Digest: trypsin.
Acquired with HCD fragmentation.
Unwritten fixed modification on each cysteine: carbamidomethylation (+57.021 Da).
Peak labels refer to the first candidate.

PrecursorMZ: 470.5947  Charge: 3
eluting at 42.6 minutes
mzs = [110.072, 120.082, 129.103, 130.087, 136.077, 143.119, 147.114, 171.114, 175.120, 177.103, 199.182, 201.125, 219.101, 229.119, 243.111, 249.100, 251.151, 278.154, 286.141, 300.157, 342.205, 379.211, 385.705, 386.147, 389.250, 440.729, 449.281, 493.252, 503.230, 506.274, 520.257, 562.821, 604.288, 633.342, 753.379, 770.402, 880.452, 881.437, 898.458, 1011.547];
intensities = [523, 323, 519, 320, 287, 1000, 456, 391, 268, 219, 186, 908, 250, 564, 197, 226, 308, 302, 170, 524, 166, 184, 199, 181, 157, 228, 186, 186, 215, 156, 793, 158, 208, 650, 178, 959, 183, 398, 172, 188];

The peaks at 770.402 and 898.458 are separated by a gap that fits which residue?
The match is glutamine (Q): gap 128.056, residue mass 128.059.

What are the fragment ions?
147.114,y1
278.154,y2
520.257,y4
633.342,y5
770.402,y6
385.705,y6^2+
898.458,y7
1011.547,y8
506.274,y8^2+
562.821,y9^2+
171.114,b2
286.141,b3
129.103,y1-H2O
130.087,y1-NH3
503.230,y4-NH3
753.379,y6-NH3
881.437,y7-NH3
143.119,a2
201.125,internal DL-CO
229.119,internal DL
243.111,internal NQ
251.151,internal HI
300.157,internal ADL
342.205,internal DLL
379.211,internal LQH
493.252,internal QHIN
110.072,imm. H

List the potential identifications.
VADLLQHINQMK
Estimated probability: 99%

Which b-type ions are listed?
b2 and b3.

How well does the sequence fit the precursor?
Theoretical m/z 470.5905; mass error +8.9 ppm.

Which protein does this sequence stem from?
Receptor-type tyrosine-protein phosphatase U (PTPRU, Q92729), residues 876 to 887.